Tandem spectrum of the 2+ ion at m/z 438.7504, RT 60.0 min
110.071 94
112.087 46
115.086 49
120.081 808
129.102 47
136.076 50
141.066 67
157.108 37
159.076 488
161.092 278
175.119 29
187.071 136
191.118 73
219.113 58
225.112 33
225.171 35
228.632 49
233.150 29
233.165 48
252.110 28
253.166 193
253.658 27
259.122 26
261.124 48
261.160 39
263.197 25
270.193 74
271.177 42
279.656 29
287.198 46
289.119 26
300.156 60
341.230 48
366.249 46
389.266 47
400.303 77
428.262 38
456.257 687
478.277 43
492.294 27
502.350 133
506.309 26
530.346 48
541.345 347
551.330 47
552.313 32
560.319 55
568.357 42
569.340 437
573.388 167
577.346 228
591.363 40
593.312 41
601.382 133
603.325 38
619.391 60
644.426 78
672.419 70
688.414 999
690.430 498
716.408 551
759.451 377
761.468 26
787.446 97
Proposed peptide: DAIRLFAA, probability 99%
Calculated monoisotopic mass: 875.4865 Da | Cleavages seen: 7 of 7 | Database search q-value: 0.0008 | Protein match: Phosphatidylinositol-binding clathrin assembly protein (PICALM, Q13492) | Organism: Homo sapiens | Neutral mass: 875.486 Da
Matched peaks:
112.09 → imm. R-NH3
120.08 → imm. F
159.08 → a2
161.09 → y2
187.07 → b2
191.12 → int FA-CO
219.11 → int FA
228.63 → b4++
233.17 → int LF-CO
261.16 → int LF
270.19 → int IR
300.16 → b3
341.23 → int AIR
428.26 → a4
456.26 → b4
530.35 → int IRLF
541.35 → a5
551.33 → b5-H2O
552.31 → b5-NH3
560.32 → y5-NH3
569.34 → b5
577.35 → y5
688.41 → a6
690.43 → y6
716.41 → b6
759.45 → a7
761.47 → y7
787.45 → b7

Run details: The sample derives from Homo sapiens. Conditions of this sample: material: lung tumor tissue; clinical group: non-small cell lung carcinoma; extract: MHC class I immunoprecipitation (W6/32), eluted peptides. Enzyme: none (no digestion step). Spectra from orbitrap.